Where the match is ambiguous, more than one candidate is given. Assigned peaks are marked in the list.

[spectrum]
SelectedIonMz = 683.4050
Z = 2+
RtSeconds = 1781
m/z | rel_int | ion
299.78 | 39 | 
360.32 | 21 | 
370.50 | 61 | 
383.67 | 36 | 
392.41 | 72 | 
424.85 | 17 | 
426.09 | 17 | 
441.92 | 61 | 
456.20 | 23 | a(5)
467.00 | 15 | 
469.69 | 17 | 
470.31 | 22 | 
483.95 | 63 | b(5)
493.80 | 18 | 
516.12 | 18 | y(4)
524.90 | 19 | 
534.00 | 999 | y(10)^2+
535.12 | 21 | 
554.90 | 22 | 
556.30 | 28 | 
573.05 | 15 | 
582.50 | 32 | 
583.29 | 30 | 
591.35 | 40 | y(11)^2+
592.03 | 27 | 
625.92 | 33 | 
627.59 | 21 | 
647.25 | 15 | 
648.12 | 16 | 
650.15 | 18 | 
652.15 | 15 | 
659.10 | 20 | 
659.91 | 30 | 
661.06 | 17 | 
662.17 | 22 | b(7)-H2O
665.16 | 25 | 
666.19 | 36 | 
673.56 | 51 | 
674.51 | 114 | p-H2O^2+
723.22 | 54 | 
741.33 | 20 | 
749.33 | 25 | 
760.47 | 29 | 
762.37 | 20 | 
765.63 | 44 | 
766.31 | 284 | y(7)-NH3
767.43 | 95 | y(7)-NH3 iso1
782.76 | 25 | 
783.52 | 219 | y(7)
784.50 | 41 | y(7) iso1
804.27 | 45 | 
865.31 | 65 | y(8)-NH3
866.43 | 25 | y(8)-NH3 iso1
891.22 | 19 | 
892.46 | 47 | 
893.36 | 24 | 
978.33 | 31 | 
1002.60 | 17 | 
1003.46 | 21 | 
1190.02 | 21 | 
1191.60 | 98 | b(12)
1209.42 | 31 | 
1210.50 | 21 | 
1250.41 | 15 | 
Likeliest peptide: ALDALVPIGRGQR 0.99
Formula: C59H104N20O17; Monoisotopic mass: 1364.7888 Da; Mass error: +4.8 ppm; Matched intensity: 60%; Backbone bonds with an ion: 6 of 12; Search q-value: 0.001; Protein: ATP synthase subunit alpha (atpA, A0A2T5IN56); Residues whose order the peaks leave open: A1-L2, A4-L5, P7-G9, R10-Q12

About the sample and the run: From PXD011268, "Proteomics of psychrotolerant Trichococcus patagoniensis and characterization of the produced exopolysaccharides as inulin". This one is from Trichococcus patagoniensis. Sample details: strain: DSM 18806T; material: cells; treatment: growth at 0 °C; extract: French press lysate, in-gel tryptic digest; fraction: gel slice b. Enzyme used for proteolysis: trypsin. For these measurements the instrument was LTQ Orbitrap and fragmentation was done by CID. The fragment scans are low resolution (about ±0.5 m/z).